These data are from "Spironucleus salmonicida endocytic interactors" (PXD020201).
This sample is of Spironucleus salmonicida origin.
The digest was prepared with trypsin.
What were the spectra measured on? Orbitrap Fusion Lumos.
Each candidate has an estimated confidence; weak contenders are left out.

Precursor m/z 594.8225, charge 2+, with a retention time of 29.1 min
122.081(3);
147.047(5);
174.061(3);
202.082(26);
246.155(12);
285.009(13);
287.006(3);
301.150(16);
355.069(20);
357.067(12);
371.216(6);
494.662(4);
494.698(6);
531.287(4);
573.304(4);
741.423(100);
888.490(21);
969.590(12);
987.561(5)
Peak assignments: b2 202.082, y2 246.155, b3 301.150, y7^2 371.216, y5 531.287, y7 741.423, y8 888.490, y9 987.561
Sequence: SNVFPIIGDAR (confident)
Theoretical neutral mass: 1187.6299 Da
Cleavages seen: 5 of 10
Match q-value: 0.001
Species: Spironucleus salmonicida
Observed mass: 1187.630 Da
Order not fixed by the main ion series: S1-N2, P5-I6, I7-D9, A10-R11